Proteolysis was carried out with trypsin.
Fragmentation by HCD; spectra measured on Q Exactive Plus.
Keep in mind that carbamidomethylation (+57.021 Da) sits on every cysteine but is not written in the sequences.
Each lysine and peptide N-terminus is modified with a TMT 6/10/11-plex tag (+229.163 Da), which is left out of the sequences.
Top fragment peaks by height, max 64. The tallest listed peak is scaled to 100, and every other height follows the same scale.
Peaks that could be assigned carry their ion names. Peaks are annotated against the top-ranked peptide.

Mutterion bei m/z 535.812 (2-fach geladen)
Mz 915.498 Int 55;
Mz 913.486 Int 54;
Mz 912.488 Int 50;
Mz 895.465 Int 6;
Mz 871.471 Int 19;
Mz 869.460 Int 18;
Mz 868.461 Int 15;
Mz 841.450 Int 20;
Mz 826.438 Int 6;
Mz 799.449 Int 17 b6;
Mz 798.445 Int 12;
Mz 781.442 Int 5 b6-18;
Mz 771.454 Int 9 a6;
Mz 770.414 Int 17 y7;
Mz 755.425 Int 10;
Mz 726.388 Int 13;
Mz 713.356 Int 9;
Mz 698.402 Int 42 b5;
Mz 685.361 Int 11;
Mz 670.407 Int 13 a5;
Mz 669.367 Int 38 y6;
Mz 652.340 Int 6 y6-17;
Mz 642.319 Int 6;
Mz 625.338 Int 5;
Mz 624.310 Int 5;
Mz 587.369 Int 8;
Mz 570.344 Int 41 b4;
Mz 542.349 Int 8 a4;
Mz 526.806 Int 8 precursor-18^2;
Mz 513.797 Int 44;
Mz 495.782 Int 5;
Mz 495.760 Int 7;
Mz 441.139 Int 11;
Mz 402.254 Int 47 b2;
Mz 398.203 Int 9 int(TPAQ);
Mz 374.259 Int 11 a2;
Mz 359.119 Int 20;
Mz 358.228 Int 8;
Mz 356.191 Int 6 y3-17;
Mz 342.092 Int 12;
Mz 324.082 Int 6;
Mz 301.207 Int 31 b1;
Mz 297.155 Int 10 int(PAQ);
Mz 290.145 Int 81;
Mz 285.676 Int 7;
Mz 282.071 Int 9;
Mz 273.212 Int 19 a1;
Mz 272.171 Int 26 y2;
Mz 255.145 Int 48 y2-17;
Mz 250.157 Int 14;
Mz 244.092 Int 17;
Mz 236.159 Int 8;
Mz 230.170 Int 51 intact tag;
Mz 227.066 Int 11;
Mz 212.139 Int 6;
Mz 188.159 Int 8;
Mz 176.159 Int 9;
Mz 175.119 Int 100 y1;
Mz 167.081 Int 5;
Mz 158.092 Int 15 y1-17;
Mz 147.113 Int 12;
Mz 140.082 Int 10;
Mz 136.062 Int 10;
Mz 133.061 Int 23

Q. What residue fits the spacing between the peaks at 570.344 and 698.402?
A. The two peaks differ by 128.058; this matches glutamine (Q), residue mass 128.059.

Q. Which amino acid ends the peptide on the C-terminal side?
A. Arginine, R.

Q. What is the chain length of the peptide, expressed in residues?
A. Residue count: 8.

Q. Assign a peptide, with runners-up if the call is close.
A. ATPAQTPR
Certainty: 99%
Also possible: none in contention

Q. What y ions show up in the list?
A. y1, y2, y6 and y7.

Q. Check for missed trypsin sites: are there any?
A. None present.

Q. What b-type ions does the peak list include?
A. b1, b2, b4, b5 and b6.

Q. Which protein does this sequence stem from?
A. DNA replication licensing factor MCM4 (MCM4, P33991), residues 18 to 25.